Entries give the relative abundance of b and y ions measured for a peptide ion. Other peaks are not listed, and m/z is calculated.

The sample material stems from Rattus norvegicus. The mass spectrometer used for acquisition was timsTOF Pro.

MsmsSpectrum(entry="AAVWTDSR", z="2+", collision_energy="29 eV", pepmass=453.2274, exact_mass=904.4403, peaks=[
    (262.151, 10, "y2"),
    (377.178, 14, "y3"),
    (478.226, 50, "y4"),
    (664.305, 100, "y5"),
    (763.373, 40, "y6"),
    (834.410, 6, "y7")
])

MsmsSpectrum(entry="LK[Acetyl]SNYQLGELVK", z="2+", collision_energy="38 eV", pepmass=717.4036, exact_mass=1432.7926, peaks=[
    (246.181, 38, "y2"),
    (284.197, 86, "b2"),
    (359.265, 38, "y3"),
    (371.229, 41, "b3"),
    (485.272, 36, "b4"),
    (488.308, 57, "y4"),
    (545.329, 100, "y5"),
    (648.335, 37, "b5"),
    (658.413, 49, "y6"),
    (776.394, 50, "b6"),
    (786.472, 23, "y7"),
    (889.478, 31, "b7"),
    (946.499, 20, "b8"),
    (949.535, 16, "y8"),
    (1063.578, 53, "y9"),
    (1075.542, 16, "b9"),
    (1150.610, 79, "y10"),
    (1188.626, 17, "b10"),
    (1287.694, 44, "b11"),
    (1320.716, 34, "y11")
])

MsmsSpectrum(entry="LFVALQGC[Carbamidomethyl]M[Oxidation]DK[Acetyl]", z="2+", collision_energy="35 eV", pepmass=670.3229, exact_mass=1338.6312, peaks=[
    (261.160, 70, "b2"),
    (304.150, 50, "y2"),
    (360.228, 57, "b3"),
    (431.265, 62, "b4"),
    (451.186, 100, "y3"),
    (544.349, 64, "b5"),
    (611.216, 56, "y4"),
    (668.238, 65, "y5"),
    (672.408, 61, "b6"),
    (796.296, 85, "y6"),
    (889.460, 64, "b8"),
    (909.380, 28, "y7"),
    (980.418, 85, "y8"),
    (1226.554, 53, "y10")
])

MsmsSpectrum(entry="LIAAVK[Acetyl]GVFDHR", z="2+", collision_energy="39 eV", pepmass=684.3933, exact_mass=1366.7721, peaks=[
    (227.175, 94, "b2"),
    (298.213, 67, "b3"),
    (312.178, 64, "y2"),
    (369.250, 66, "b4"),
    (427.205, 52, "y3"),
    (574.273, 64, "y4"),
    (638.424, 63, "b6"),
    (673.342, 48, "y5"),
    (730.363, 96, "y6"),
    (900.469, 96, "y7"),
    (999.537, 100, "y8"),
    (1070.574, 30, "y9"),
    (1141.611, 49, "y10")
])

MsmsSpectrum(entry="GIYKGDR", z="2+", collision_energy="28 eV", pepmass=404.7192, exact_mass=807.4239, peaks=[
    (347.167, 30, "y3"),
    (462.271, 8, "b4"),
    (475.262, 39, "y4"),
    (634.320, 7, "b6"),
    (638.326, 100, "y5"),
    (751.410, 3, "y6")
])

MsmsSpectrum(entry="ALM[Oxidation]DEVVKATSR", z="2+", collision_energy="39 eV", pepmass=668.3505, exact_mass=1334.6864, peaks=[
    (434.236, 68, "y4"),
    (562.331, 53, "y5"),
    (576.233, 74, "b5"),
    (661.399, 100, "y6"),
    (760.468, 48, "y7"),
    (774.370, 41, "b7"),
    (889.510, 37, "y8"),
    (902.465, 23, "b8"),
    (973.502, 57, "b9"),
    (1004.537, 79, "y9"),
    (1074.550, 57, "b10")
])

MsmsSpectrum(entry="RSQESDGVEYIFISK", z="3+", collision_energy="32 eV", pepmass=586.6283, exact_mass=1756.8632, peaks=[
    (494.297, 94, "y4"),
    (501.242, 88, "b4"),
    (588.274, 40, "b5"),
    (607.381, 83, "y5"),
    (760.322, 93, "b7"),
    (770.445, 11, "y6"),
    (806.386, 64, "b14^2"),
    (859.390, 63, "b8"),
    (899.487, 100, "y7"),
    (988.433, 12, "b9")
])

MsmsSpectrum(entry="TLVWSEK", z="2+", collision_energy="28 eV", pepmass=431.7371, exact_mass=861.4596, peaks=[
    (276.155, 27, "y2"),
    (314.207, 20, "b3"),
    (363.187, 48, "y3"),
    (549.267, 70, "y4"),
    (648.335, 100, "y5"),
    (761.419, 37, "y6")
])

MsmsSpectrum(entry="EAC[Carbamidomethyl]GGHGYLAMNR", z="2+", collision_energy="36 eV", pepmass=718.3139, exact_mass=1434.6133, peaks=[
    (289.162, 51, "y2"),
    (361.118, 66, "b3"),
    (491.239, 49, "y4"),
    (604.324, 83, "y5"),
    (612.219, 15, "b6"),
    (669.241, 100, "b7"),
    (767.387, 64, "y6"),
    (824.408, 61, "y7"),
    (832.304, 71, "b8"),
    (945.388, 70, "b9"),
    (961.467, 59, "y8"),
    (1016.425, 50, "b10"),
    (1018.489, 51, "y9"),
    (1075.510, 67, "y10"),
    (1147.466, 46, "b11"),
    (1235.541, 49, "y11"),
    (1261.509, 62, "b12")
])

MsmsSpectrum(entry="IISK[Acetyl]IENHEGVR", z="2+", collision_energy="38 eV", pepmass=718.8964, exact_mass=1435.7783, peaks=[
    (227.175, 34, "b2"),
    (274.187, 26, "y2"),
    (331.209, 38, "y3"),
    (460.251, 33, "y4"),
    (484.313, 58, "b4"),
    (597.310, 66, "y5"),
    (597.397, 21, "b5"),
    (711.353, 66, "y6"),
    (726.440, 20, "b6"),
    (840.396, 100, "y7"),
    (953.480, 45, "y8"),
    (977.541, 17, "b8"),
    (1106.584, 6, "b9"),
    (1123.585, 16, "y9"),
    (1210.617, 44, "y10"),
    (1323.702, 24, "y11")
])